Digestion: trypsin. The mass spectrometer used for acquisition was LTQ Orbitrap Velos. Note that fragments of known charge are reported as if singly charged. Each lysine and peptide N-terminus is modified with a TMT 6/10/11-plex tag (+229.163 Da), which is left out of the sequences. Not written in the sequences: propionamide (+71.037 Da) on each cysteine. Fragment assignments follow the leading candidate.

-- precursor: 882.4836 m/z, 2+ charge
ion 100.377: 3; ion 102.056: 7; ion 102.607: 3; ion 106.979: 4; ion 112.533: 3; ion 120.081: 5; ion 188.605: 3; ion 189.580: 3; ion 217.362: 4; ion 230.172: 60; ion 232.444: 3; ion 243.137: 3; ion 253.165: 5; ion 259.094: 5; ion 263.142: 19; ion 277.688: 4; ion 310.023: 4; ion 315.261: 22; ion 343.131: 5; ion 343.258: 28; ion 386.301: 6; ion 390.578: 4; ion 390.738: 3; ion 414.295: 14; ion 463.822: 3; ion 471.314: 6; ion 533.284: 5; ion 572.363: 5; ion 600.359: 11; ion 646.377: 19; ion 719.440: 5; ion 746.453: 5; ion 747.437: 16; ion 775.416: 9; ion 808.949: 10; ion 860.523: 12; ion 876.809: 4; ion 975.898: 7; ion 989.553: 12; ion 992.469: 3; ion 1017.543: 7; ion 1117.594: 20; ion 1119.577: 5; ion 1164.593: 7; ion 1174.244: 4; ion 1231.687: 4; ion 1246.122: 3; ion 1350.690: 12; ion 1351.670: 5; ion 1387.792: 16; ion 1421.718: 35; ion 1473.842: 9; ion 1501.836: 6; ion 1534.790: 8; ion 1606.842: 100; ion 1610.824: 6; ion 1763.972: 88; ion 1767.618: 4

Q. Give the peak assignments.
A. 263.142 -> y2 +PF | 533.284 -> y4 +RN | 646.377 -> y5 +L | 775.416 -> y6 +E | 1017.543 -> y8 +LE | 1350.690 -> y11 +GQ[+0.9840]F | 1421.718 -> y12 +A | 343.258 -> b1 +L | 414.295 -> b2 +A | 471.314 -> b3 +G | 600.359 -> b4 +Q[+0.9840] | 747.437 -> b5 +F | 860.523 -> b6 +L | 989.553 -> b7 +E | 1231.687 -> b9 +EL | 1387.792 -> b10 +R | 1501.836 -> b11 +N | 315.261 -> a1 | 386.301 -> a2 | 572.363 -> a4 | 719.440 -> a5 | 1473.842 -> a11 | 1763.972 -> p | 102.056 -> imm. E | 120.081 -> imm. F | 230.172 -> cleaved tag

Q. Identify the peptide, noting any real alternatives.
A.
* LAGQ[+0.9840]FLEELRNPF (confidence 0.99)

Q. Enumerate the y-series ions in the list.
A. y2, y4, y5, y6, y8, y11 and y12.